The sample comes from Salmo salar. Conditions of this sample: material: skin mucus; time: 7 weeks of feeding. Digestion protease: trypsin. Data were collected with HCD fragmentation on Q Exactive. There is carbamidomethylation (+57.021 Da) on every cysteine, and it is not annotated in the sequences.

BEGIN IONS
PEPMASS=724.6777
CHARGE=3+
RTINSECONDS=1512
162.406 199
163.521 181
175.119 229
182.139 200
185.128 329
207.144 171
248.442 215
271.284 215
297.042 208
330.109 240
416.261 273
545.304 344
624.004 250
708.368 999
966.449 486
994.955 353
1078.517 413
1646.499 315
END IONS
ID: LAEERYTSQQEEYEAAVR
ID confidence: 0.90
PTMs: none; Formula: C92H142N26O35; Calculated monoisotopic mass: 2171.0131 Da; Cleavages seen: 7 of 17; Order not shown by the fragments: L1-A2, E3-Q9, A15-V17
Interpreted peaks: y1 = 175.12 | b2 = 185.13 | y4 = 416.26 | y5 = 545.30 | y6 = 708.37 | y8 = 966.45 | b9 = 1078.52